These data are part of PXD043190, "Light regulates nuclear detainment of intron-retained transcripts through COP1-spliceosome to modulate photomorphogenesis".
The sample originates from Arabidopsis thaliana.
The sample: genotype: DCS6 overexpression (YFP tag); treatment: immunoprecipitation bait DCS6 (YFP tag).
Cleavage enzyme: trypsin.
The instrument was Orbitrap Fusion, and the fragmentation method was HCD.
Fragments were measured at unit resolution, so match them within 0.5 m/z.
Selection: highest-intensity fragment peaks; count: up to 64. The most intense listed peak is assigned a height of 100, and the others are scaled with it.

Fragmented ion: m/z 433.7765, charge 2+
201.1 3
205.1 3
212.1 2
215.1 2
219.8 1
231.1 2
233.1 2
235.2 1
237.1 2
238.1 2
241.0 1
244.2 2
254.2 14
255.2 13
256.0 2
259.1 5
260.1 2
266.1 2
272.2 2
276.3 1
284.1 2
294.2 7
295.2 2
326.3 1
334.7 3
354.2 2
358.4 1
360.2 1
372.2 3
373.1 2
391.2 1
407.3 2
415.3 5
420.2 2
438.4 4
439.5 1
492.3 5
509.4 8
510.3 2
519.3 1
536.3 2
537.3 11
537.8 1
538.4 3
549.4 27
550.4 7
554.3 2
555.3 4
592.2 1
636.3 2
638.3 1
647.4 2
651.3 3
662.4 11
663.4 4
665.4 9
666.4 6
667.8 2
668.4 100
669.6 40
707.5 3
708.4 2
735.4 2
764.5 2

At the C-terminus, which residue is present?
L/I = leucine or isoleucine.

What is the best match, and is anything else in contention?
VVPRPSVL
Conf.: fairly confident, 90%

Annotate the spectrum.
668.4 → y6
669.6 → y6 isotope
549.4 → b5
550.4 → b5 isotope
415.3 → y4
707.5 → a7
334.7 → y6 2+
651.3 → y6-NH3
231.1 → y2